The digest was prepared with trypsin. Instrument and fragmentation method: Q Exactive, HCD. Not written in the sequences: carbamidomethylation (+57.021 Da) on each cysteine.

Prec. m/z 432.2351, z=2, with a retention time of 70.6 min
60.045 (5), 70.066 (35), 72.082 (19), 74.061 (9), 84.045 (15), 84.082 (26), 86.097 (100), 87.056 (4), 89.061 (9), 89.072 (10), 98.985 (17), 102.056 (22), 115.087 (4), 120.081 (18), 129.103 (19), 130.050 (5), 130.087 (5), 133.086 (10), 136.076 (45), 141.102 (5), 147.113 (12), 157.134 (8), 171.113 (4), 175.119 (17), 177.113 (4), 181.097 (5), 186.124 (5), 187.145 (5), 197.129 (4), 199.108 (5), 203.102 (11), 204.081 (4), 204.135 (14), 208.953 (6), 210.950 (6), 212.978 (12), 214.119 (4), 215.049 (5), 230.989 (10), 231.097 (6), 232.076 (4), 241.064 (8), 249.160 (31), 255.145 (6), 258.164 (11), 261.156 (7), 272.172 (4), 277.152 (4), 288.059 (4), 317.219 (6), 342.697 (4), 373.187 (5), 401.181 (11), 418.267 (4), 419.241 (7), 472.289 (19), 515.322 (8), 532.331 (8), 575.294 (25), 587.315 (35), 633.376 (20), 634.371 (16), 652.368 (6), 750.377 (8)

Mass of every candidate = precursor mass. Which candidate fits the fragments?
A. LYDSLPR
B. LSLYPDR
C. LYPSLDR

A: LYDSLPR. The matched b and y ions number 6 for A, 2 for B and 4 for C.

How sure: 98%
Fragment matches: {"60.045": "imm(S)", "70.066": "imm(P)", "86.097": "imm(L/I)", "136.076": "imm(Y)", "175.119": "y1", "249.160": "a2", "255.145": "y2-17", "272.172": "y2", "277.152": "b2", "472.289": "y4", "587.315": "y5", "750.377": "y6"}